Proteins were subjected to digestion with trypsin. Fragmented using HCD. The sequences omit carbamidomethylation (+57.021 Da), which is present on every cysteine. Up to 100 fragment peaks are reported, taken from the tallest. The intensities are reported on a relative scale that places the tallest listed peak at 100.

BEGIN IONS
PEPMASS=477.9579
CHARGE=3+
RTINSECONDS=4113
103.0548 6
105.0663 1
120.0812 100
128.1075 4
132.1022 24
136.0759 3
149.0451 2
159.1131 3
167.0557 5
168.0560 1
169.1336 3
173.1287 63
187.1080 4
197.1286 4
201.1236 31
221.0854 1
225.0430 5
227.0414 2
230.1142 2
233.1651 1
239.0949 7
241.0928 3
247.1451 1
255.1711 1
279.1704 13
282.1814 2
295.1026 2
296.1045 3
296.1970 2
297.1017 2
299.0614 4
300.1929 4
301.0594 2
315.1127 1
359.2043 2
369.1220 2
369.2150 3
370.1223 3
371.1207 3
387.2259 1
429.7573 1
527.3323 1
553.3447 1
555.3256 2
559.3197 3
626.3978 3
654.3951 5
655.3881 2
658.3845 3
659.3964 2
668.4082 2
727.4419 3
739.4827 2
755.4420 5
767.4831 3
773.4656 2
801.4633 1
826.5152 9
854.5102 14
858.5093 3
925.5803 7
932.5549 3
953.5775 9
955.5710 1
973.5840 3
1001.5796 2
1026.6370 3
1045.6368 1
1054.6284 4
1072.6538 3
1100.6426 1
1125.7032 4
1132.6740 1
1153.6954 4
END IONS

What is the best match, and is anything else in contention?
SIVSLTTRPVVFL, probability 0.99

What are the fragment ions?
imm F at 120.08, a2 at 173.13, b2 at 201.12, y1 at 132.10, y2 at 279.17, int(VS) at 187.11, int(PV) at 197.13, a11 at 1125.70, b10 at 1054.63, b3 at 300.19, b11 at 1153.70, b4-18 at 369.22, a10 at 1026.64, b8 at 858.51, y8 at 932.55, int(VS-28) at 159.11, int(PV-28) at 169.13, b3-18 at 282.18, int(PVV) at 296.20, int(TTR) at 359.20, y10 at 1132.67, y9 at 1045.64, b8^2+ at 429.76, b4 at 387.23, int(VF) at 247.15

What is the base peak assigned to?
m/z 120.0812 is imm F: the immonium ion of phenylalanine.

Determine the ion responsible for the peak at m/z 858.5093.
The peak at m/z 858.5093 belongs to b8, i.e. the first 8 residues (SIVSLTTR), charge 1+.

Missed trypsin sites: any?
None were missed.

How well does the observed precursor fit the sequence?
The calculated m/z is 477.9572, so the error is +1.5 ppm.